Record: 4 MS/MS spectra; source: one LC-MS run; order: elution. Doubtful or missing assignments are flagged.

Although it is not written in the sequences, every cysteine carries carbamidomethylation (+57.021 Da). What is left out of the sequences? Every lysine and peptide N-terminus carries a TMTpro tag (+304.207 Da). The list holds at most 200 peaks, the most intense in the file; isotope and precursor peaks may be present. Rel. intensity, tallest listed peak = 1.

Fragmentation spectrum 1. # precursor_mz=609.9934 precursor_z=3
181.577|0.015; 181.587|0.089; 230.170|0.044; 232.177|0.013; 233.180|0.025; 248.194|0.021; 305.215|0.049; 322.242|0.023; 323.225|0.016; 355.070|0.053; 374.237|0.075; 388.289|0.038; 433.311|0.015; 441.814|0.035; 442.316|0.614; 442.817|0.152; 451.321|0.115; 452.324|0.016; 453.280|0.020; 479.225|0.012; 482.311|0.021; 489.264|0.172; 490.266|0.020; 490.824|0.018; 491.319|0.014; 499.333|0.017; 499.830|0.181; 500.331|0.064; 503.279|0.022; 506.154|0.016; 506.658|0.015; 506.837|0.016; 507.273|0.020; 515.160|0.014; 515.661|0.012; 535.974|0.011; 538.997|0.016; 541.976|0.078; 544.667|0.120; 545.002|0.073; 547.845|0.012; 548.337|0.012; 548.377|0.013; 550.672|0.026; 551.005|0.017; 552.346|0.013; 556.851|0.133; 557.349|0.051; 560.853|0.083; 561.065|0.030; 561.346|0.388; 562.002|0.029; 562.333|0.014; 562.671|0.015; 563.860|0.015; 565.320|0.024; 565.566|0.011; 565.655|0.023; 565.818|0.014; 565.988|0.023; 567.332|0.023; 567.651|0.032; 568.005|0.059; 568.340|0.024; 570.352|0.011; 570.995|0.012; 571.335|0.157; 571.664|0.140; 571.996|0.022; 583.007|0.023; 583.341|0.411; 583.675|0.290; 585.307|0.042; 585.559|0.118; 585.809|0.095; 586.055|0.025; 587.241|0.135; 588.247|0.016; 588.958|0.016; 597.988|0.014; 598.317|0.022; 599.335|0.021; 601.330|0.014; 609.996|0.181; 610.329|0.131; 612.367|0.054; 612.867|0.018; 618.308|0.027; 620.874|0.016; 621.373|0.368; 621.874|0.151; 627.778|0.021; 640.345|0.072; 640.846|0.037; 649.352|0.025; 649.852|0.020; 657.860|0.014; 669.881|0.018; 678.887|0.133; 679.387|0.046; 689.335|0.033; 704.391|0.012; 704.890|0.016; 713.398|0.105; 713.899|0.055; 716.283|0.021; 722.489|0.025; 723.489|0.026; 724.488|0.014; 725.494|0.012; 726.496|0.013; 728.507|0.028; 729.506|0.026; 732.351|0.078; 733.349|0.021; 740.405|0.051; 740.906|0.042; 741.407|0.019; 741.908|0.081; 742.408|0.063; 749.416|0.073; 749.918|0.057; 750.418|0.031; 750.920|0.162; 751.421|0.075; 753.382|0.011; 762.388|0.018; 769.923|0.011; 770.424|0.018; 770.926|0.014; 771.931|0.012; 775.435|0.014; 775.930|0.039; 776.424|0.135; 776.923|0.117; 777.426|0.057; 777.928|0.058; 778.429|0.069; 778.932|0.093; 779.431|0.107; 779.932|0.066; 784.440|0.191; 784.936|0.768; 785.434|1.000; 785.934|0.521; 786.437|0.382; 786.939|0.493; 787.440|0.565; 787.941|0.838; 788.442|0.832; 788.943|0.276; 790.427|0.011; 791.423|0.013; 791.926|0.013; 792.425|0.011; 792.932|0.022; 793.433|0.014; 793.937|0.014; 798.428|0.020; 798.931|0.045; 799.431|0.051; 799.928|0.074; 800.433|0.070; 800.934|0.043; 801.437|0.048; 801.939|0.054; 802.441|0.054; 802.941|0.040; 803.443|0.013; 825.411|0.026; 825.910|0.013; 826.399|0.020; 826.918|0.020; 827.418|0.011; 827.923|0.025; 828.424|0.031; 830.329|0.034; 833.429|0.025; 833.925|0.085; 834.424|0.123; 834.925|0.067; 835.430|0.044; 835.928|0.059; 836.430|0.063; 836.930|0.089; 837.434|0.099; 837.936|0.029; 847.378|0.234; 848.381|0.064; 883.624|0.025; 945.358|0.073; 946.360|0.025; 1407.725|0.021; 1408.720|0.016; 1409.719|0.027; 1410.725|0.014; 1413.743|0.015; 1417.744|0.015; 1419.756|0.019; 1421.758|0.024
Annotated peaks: [(305.215, "intact tag"), (433.311, "y1-H2O"), (442.316, "y2++"), (442.817, "y2++ isotope"), (451.321, "y1"), (452.324, "y1 isotope"), (489.264, "b2-H3PO4"), (490.266, "b2-H3PO4 isotope"), (490.824, "y3-H2O++"), (491.319, "y3-NH3++"), (499.830, "y3++"), (500.331, "y3++ isotope"), (587.241, "b2"), (588.247, "b2 isotope"), (609.996, "precursor+++"), (610.329, "precursor+++ isotope"), (612.367, "y5-H2O++"), (612.867, "y5-H2O++ isotope"), (621.373, "y5++"), (621.874, "y5++ isotope"), (640.345, "b6-H3PO4++"), (640.846, "b6-H3PO4++ isotope"), (669.881, "y6-H2O++"), (678.887, "y6++"), (679.387, "y6++ isotope"), (689.335, "b6++"), (732.351, "b4-H3PO4"), (733.349, "b4-H3PO4 isotope"), (791.423, "internal-NEDK"), (792.425, "internal-NEDK isotope"), (830.329, "b4"), (847.378, "b5-H3PO4"), (848.381, "b5-H3PO4 isotope"), (883.624, "y2"), (945.358, "b5"), (946.360, "b5 isotope")]
Possible peptides:
- S[+79.9663]DNEDKK (confidence 0.45)
- S[+79.9663]DENDKK (confidence 0.25)
These differ by one swap of neighbours.
Precursor neutral mass: 1826.958 Da

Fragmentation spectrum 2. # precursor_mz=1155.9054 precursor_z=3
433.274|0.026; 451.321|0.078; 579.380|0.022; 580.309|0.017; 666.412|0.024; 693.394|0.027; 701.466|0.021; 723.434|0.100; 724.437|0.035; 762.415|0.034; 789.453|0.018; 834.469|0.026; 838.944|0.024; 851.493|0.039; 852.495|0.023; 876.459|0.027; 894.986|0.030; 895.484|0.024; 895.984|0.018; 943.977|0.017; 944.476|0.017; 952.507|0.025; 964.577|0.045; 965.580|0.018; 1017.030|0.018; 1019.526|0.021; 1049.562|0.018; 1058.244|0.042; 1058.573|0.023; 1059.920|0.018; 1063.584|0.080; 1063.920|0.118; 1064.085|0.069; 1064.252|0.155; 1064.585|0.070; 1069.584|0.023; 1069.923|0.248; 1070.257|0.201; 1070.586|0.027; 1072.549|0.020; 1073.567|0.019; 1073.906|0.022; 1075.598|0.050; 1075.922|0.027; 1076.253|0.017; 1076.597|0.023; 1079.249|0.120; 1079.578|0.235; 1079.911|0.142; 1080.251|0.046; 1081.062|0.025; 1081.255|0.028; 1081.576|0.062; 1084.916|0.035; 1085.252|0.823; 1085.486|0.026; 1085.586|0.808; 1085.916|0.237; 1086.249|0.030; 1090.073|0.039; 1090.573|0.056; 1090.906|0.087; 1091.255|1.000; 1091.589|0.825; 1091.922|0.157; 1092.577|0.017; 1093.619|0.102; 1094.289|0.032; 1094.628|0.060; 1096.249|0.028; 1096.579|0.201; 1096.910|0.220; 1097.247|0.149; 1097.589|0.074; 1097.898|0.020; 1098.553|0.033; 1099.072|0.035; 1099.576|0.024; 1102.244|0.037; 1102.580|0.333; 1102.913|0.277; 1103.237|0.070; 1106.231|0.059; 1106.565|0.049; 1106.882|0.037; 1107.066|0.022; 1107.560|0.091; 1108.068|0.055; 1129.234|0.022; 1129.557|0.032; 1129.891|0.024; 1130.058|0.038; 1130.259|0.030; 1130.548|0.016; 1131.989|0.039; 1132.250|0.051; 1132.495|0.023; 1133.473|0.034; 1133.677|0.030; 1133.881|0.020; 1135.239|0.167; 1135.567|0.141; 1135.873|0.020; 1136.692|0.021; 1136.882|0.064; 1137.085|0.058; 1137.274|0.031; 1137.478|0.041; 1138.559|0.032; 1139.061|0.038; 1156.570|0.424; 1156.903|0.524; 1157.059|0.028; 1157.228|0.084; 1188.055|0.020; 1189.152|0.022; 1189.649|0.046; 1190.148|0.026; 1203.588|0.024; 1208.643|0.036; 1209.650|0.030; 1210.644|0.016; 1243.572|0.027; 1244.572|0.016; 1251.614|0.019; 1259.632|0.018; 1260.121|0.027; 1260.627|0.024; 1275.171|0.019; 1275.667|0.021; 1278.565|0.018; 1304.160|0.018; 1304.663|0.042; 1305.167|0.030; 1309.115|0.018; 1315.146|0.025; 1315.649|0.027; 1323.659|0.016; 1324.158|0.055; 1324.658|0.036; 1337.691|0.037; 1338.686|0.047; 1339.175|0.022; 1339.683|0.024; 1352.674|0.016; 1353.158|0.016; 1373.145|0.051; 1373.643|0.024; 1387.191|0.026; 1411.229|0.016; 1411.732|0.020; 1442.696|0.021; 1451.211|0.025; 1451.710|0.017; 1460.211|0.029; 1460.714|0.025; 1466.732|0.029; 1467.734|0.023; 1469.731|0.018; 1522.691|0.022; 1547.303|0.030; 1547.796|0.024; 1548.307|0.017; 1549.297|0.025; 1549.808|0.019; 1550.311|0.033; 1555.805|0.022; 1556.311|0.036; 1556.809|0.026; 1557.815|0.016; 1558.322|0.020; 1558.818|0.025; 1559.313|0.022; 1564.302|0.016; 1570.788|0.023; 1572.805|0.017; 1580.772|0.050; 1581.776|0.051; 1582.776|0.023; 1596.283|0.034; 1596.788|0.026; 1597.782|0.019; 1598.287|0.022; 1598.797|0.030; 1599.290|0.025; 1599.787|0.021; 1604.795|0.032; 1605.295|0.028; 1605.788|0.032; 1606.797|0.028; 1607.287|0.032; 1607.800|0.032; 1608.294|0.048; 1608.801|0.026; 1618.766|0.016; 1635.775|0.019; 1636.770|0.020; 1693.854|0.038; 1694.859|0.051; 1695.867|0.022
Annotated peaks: none
Possible peptides: none found
Precursor neutral mass: 3464.694 Da

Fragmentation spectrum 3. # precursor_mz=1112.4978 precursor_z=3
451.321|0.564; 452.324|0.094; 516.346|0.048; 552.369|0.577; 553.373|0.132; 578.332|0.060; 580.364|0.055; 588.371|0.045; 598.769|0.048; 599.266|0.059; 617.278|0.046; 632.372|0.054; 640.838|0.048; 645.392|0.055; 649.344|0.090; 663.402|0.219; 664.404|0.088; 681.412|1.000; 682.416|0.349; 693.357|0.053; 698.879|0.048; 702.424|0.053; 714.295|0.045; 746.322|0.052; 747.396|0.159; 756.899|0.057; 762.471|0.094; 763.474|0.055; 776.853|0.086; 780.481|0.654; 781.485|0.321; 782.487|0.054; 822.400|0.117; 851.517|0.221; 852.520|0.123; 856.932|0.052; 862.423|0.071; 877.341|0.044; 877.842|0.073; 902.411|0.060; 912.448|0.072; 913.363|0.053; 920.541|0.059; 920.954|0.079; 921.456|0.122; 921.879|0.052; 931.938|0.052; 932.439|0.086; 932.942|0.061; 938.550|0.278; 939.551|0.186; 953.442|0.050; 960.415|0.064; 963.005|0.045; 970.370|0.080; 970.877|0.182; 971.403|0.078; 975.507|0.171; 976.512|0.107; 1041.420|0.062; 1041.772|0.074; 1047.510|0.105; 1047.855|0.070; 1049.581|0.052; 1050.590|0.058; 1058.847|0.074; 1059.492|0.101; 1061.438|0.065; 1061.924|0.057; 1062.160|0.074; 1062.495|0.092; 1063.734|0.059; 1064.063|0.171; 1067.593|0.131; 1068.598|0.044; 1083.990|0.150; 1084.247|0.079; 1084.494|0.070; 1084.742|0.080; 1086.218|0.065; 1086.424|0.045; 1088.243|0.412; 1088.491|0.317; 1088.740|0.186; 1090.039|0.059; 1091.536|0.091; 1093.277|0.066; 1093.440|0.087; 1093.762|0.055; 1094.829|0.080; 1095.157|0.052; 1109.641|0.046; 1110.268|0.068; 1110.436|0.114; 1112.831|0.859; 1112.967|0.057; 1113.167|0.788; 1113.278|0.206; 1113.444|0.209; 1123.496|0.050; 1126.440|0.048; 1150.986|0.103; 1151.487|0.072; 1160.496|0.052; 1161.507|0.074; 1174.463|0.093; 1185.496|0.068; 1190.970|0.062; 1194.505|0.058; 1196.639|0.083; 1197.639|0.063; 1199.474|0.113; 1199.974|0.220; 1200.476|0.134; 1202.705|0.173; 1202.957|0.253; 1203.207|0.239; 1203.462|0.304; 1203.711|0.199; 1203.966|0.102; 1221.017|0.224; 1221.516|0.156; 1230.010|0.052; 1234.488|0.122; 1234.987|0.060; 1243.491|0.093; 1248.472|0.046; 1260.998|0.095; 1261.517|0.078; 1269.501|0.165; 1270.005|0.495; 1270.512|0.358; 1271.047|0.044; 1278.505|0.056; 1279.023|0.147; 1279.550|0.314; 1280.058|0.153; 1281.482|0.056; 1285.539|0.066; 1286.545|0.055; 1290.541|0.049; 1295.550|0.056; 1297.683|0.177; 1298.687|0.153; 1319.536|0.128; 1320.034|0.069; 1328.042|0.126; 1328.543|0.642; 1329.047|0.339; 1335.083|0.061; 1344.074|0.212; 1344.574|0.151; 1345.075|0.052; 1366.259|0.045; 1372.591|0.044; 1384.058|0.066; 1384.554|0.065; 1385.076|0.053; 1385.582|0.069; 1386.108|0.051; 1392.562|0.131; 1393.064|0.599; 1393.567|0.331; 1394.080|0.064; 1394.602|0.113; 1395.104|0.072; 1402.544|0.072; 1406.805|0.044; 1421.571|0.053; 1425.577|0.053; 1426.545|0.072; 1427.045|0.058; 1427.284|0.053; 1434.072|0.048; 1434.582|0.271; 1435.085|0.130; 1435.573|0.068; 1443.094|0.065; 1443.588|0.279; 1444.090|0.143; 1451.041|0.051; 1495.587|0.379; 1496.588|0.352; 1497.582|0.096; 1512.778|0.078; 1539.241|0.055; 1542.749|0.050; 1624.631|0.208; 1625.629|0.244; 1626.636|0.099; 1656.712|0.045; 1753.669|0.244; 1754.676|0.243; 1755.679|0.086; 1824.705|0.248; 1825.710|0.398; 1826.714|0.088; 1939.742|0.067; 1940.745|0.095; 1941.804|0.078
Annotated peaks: none
Possible peptides: unknown
Precursor neutral mass: 3334.472 Da

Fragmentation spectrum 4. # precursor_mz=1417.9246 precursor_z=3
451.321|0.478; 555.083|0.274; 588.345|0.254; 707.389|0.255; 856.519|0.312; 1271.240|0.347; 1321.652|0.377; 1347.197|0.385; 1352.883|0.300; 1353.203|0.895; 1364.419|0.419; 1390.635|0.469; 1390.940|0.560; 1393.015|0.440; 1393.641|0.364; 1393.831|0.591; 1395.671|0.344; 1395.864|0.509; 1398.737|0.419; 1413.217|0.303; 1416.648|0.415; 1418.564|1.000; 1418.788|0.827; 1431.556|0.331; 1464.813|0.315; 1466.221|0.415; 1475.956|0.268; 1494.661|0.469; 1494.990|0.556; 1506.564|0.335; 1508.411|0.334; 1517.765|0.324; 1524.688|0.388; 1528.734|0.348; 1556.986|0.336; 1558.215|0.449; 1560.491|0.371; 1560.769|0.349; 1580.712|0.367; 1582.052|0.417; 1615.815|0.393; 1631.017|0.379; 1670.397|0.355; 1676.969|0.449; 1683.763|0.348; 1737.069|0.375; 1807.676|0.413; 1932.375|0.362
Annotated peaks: none
Possible peptides: no confident match
Precursor neutral mass: 4250.752 Da

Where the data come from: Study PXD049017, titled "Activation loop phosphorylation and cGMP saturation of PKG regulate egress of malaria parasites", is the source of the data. Taxon: Plasmodium falciparum 3D7. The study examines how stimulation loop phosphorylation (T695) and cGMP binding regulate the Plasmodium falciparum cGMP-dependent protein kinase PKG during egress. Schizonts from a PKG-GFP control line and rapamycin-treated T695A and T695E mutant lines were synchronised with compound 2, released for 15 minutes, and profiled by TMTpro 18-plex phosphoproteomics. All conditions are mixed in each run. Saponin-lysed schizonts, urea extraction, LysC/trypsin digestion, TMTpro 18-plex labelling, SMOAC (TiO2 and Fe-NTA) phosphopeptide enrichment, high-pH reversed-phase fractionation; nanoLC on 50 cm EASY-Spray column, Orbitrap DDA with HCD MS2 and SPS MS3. Experimental condition: strain: 3D7; material: schizonts; treatment: compound 2 for 2 h then washout for 15 min; extract: phosphopeptides (SMOAC TiO2 and Fe-NTA), high pH reversed-phase fraction; tmt mix: PKG-GFP control, pkg T695A and pkg T695E lines (rapamycin treated), 3 biological x 2 technical replicates; fraction: 4. Cleavage enzyme: trypsin. The measurements used Orbitrap Eclipse as the mass spectrometer and CID for fragmentation.